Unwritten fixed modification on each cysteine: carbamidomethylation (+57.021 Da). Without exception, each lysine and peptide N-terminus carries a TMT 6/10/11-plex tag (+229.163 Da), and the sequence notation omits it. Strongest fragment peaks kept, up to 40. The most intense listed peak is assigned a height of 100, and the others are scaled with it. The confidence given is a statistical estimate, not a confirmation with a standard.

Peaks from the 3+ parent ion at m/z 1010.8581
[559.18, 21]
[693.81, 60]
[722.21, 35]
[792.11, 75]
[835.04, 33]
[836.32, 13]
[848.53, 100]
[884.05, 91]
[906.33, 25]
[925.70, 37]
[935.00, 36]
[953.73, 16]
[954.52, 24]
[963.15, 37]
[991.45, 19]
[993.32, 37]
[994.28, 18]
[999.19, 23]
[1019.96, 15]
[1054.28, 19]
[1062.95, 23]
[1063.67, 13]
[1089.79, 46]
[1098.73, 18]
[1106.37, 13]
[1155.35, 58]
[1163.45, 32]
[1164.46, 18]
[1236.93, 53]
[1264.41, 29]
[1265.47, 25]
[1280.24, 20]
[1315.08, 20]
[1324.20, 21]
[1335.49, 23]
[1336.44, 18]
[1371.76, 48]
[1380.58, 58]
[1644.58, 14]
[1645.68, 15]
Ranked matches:
1. YIADHSYFCPVLATGLSALYSSLPR, almost certain
Modifications: only the fixed ones; Molecular formula: C137[13C]4H213N32[15N]O39S; Theoretical neutral mass: 3029.5524 Da; Cleavages seen: 13 of 24; Protein match: FHF complex subunit HOOK-interacting protein 1B (Fhip1b, Q3U2I3); Neutral mass: 3029.552 Da; Residues the ladder does not order: Y1-C9, P10-V11, S22-L23, P24-R25
Marked peaks:
559.18	y5
722.21	y6 +Y
906.33	y8 +AL
993.32	y9 +S
1106.37	y10 +L
1163.45	y11 +G
1264.41	y12 +T
1335.49	y13 +A
693.81	b9++
792.11	b11++ +PV
848.53	b12++ +L
884.05	b13++ +A
963.15	b15++ +TG
1019.96	b16++ +L
1062.95	b17++ +S
1098.73	b18++ +A
1155.35	b19++ +L
1236.93	b20++ +Y
1280.24	b21++ +S
1380.58	b23++ +SL
953.73	b15-H2O++
994.28	y9 M+1
1164.46	y11 M+1
1265.47	y12 M+1
1336.44	y13 M+1

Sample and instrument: Sample species: Mus musculus. The digesting enzyme was trypsin. Spectra were acquired by CID fragmentation. Low-resolution MS/MS; allow 0.5 m/z on fragment masses.